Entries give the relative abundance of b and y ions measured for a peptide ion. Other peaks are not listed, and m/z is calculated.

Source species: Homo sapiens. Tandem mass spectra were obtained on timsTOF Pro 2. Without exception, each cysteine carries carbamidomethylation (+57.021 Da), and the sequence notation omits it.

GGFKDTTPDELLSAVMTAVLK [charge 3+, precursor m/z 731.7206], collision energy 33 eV
[195.610,5.59] b4^2
[260.197,56.54] y2
[262.119,65.82] b3
[359.265,5.59] y3
[430.302,71.44] y4
[460.211,65.82] b9^2
[516.810,62.74] y10^2
[524.733,66.46] b10^2
[531.350,49.07] y5
[581.275,58.40] b11^2
[606.288,58.98] b6
[637.817,75.78] b12^2
[662.391,56.54] y6
[681.333,54.64] b13^2
[707.336,56.54] b7
[716.851,39.75] b14^2
[743.913,5.59] y14^2
[761.459,44.09] y7
[766.386,46.58] b15^2
[804.389,27.32] b8
[832.496,36.04] y8
[882.430,60.25] b17^2
[919.416,21.74] b9
[919.528,100.00] y9
[1032.612,27.95] y10
[1048.458,27.95] b10
[1161.542,48.44] b11
[1274.626,36.65] b12
[1662.804,5.59] b16

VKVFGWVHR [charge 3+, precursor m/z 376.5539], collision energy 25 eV
[312.178,24.56] y2
[327.239,7.97] b3
[327.677,1.99] y5^2
[401.211,30.08] y6^2
[411.246,40.48] y3
[514.793,29.42] y8^2
[531.329,23.23] b5
[597.326,18.58] y4
[654.347,100.00] y5
[801.415,35.18] y6
[900.484,15.04] y7
[1028.579,1.99] y8

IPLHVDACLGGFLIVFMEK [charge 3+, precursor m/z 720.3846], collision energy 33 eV
[407.196,50.78] y3
[513.788,100.00] y8^2
[766.417,30.15] y6
[879.501,57.13] y7
[906.450,33.33] b8
[1023.531,56.35] y18^2
[1026.569,26.98] y8
[1140.612,43.65] y10

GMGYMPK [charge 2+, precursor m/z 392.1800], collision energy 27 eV
[244.166,15.87] y2
[375.206,11.94] y3
[538.269,8.85] y4
[595.291,100.00] y5
[726.331,11.24] y6

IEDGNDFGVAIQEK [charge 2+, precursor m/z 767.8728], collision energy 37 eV
[529.225,80.66] b5
[588.335,70.95] y5
[744.425,100.00] y7
[1131.532,48.39] b11
[1292.612,44.09] y12

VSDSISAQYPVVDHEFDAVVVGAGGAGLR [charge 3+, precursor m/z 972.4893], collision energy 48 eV
[302.135,56.64] b3
[389.167,86.77] b4
[502.251,27.93] b5
[530.305,33.08] y6
[589.283,50.73] b6
[601.342,55.13] y7
[658.363,61.04] y8
[660.320,74.27] b7
[757.432,65.43] y9
[788.378,44.85] b8
[856.500,91.16] y10
[884.952,80.86] y18^2
[945.431,64.70] b17^2
[951.442,62.50] b9
[955.568,50.73] y11
[980.950,55.13] b18^2
[983.013,45.58] y20^2
[1026.605,57.37] y12
[1064.545,67.63] y21^2
[1080.018,55.13] b20^2
[1128.574,87.50] y22^2
[1129.552,100.00] b21^2
[1141.632,47.07] y13
[1164.093,50.73] y23^2
[1207.609,55.86] y24^2
[1264.151,58.84] y25^2
[1288.701,19.12] y14
[1417.743,6.62] y15

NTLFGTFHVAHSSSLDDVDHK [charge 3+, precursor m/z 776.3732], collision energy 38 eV
[216.098,26.95] b2
[284.172,25.76] y2
[329.182,26.64] b3
[399.199,27.25] y3
[476.250,27.54] b4
[498.267,19.46] y4
[613.294,19.17] y5
[613.309,17.97] b11^2
[620.284,37.72] y11^2
[656.825,43.41] b12^2
[705.336,28.44] y13^2
[773.866,31.45] y14^2
[841.405,44.92] y7
[847.400,29.05] y15^2
[857.913,30.25] b16^2
[897.924,18.57] y16^2
[915.426,24.85] b17^2
[918.447,23.35] b8
[926.435,42.82] y17^2
[928.437,27.25] y8
[999.969,63.48] y18^2
[1015.469,26.64] y9
[1022.474,26.95] b19^2
[1056.511,100.00] y19^2
[1102.501,9.88] y10
[1107.035,37.72] y20^2
[1225.611,17.97] b11
[1310.597,2.69] y12
[1409.666,15.27] y13
[1599.791,2.69] b15

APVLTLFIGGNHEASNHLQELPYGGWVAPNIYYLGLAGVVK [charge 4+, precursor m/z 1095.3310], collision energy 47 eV
[123.594,6.21] y2^2
[268.166,58.64] b3
[345.250,33.79] y3
[473.308,61.38] y5
[586.392,86.23] y6
[595.381,61.38] b6
[643.414,93.12] y7
[703.906,100.00] y13^2
[710.883,68.95] b14^2
[739.424,82.08] y14^2
[742.450,35.18] b7
[756.498,46.22] y8
[788.958,62.74] y15^2
[855.534,20.69] b8
[879.950,45.51] b17^2
[919.561,45.51] y9
[936.492,24.13] b18^2
[1065.042,38.62] b20^2
[1082.625,84.13] y10
[1083.620,15.17] b11
[1121.584,41.38] b21^2
[1170.111,47.58] b22^2
[1195.708,33.11] y11
[1251.642,37.94] b23^2
[1308.664,79.30] b25^2
[1309.751,47.58] y12
[1401.703,23.45] b26^2
[1406.804,6.21] y13
[1451.238,68.95] b27^2
[1477.841,40.70] y14
[1486.756,25.51] b28^2
[1507.790,27.59] b15

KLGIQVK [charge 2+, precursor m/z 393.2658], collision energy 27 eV
[246.181,50.44] y2
[374.240,18.92] y3
[412.292,31.08] b4
[487.324,39.18] y4
[540.350,47.75] b5
[544.345,27.03] y5
[639.419,44.60] b6
[657.429,100.00] y6

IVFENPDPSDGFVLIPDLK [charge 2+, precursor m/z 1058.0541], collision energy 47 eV
[260.197,41.19] y2
[360.228,61.47] b3
[472.277,100.00] y4
[489.271,42.77] b4
[585.361,37.96] y5
[603.314,59.38] b5
[698.445,51.32] y6
[797.513,50.24] y7
[815.393,35.84] b7
[944.582,25.66] y8
[999.478,41.70] b9
[1001.603,27.27] y9
[1116.630,21.92] y10
[1203.662,20.85] y11
[1300.715,87.70] y12
[1318.595,12.83] b12
[1415.742,29.42] y13
[1417.663,11.77] b13
[1512.794,63.62] y14
[1643.832,42.77] b15

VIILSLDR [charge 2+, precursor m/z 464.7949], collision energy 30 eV
[213.160,66.65] b2
[326.244,42.53] b3
[490.262,100.00] y4
[603.346,73.58] y5
[716.430,55.18] y6
[829.514,21.26] y7